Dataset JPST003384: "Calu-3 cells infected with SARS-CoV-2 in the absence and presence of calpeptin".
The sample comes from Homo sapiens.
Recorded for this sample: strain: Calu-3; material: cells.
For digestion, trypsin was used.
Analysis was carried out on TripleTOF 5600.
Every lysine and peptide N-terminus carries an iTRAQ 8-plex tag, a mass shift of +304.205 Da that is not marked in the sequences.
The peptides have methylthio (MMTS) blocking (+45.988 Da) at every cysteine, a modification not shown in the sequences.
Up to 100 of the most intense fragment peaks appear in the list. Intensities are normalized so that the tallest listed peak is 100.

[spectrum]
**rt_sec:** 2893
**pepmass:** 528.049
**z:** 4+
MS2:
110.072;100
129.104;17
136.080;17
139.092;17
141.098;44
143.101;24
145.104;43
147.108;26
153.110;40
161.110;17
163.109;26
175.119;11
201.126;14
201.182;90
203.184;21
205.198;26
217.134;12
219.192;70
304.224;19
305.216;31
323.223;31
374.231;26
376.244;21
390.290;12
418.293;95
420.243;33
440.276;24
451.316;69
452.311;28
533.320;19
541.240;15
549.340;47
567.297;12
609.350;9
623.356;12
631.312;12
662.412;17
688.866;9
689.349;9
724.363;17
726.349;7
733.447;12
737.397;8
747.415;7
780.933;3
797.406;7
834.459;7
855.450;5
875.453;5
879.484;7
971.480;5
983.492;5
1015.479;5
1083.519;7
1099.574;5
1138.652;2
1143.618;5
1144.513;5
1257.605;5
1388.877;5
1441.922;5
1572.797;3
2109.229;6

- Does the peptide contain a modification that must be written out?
  None to report.

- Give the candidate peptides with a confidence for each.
  IMIAMLDRDHTGK
Probability: 99%

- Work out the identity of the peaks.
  {"451.316": "y1", "623.356": "y8(2+)", "688.866": "y9(2+)", "780.933": "y11(2+)", "418.293": "b1", "549.340": "b2", "662.412": "b3", "733.447": "b4", "110.072": "imm. H"}

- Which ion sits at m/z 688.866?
  The ion at m/z 688.866 is y9(2+), corresponding to the last 9 residues (MLDRDHTGK), charge 2+.

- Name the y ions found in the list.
  y1, y8, y9 and y11.